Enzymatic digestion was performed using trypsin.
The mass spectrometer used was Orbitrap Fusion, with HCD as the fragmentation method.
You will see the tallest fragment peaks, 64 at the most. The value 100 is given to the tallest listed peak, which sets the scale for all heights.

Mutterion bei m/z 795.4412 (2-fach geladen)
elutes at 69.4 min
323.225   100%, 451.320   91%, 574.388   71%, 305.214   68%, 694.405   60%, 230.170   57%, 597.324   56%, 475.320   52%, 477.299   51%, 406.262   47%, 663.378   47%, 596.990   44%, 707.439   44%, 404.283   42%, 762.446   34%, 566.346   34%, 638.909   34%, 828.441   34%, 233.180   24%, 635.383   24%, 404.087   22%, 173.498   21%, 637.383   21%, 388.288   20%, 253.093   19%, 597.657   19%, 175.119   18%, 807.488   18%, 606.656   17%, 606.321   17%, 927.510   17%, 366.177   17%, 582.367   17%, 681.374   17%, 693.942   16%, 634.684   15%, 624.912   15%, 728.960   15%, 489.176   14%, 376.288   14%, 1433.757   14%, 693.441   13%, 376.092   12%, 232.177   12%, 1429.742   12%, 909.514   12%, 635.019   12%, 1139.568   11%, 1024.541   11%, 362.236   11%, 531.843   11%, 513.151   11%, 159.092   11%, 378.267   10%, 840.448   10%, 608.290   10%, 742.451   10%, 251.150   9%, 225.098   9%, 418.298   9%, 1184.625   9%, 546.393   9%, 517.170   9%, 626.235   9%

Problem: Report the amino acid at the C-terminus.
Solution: Lysine, i.e. K.

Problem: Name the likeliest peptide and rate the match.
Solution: [+304.2071]-TAWVFDDK[+304.2071]
Estimated confidence: confident, 99%

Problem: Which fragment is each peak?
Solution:
| m/z | ion |
|---|---|
| 451.32 | y1 |
| 566.35 | y2 |
| 681.37 | y3 |
| 828.44 | y4 |
| 927.51 | y5 |
| 1184.63 | y7 |
| 406.26 | b1 |
| 477.30 | b2 |
| 663.38 | b3 |
| 762.45 | b4 |
| 909.51 | b5 |
| 1024.54 | b6 |
| 1139.57 | b7 |
| 378.27 | a1 |
| 635.38 | a3 |
| 159.09 | imm(W) |
| 305.21 | whole tag |

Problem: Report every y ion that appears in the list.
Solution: y1, y2, y3, y4, y5 and y7.